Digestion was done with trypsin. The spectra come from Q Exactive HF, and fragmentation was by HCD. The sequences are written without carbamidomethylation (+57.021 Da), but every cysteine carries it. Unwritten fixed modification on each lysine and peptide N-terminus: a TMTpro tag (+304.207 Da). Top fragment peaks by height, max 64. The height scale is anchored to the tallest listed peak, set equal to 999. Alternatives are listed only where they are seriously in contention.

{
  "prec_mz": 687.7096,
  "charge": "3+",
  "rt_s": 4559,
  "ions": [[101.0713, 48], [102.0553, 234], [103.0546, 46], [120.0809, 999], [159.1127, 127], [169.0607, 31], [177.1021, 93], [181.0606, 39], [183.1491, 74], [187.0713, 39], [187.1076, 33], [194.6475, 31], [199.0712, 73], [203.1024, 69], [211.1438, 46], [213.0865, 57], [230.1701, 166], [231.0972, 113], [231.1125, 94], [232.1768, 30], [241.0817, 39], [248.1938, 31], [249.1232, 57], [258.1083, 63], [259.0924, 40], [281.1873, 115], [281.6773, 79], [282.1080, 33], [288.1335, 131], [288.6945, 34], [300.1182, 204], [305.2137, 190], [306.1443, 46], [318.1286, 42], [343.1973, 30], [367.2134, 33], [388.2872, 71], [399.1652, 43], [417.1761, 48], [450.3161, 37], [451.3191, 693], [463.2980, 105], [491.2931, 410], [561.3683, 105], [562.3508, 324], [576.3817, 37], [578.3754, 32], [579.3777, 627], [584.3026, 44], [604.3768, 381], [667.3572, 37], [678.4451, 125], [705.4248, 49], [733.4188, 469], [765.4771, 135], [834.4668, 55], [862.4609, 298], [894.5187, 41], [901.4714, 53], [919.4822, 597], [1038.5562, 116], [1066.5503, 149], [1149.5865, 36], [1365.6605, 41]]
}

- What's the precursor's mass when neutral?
  2060.107 Da, obtained as 3 × (m/z − 1.00728).

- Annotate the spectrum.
  451.32 (y1 +K); 579.38 (y2 +Q); 678.45 (y3 +V); 765.48 (y4 +S); 894.52 (y5 +E); 491.29 (b1 +W); 604.38 (b2 +L); 733.42 (b3 +E); 862.46 (b4 +E); 919.48 (b5 +G); 1066.55 (b6 +F); 561.37 (y2-H2O); 562.35 (y2-NH3); 281.68 (y2-NH3++); 901.47 (b5-H2O); 1149.59 (b7-H2O); 1365.66 (b9-H2O); 463.30 (a1); 576.38 (a2); 705.42 (a3); 834.47 (a4); 1038.56 (a6); 159.11 (SV-CO internal); 169.06 (EG-H2O internal); 187.07 (EG internal); 187.11 (SV internal); 203.10 (TE-CO internal); 213.09 (TE-H2O internal); 231.10 (TE internal); 231.11 (FT-H2O internal); 241.08 (EE-H2O internal); 249.12 (FT internal); 259.09 (EE internal); 288.13 (GFT-H2O internal); 300.12 (TES-H2O internal); 306.14 (GFT internal); 318.13 (TES internal); 101.07 (imm(Q)); 102.06 (imm(E)); 120.08 (imm(F)); 305.21 (intact tag)

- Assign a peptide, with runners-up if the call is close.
  WLEEGFTESVQK (confidence 0.99)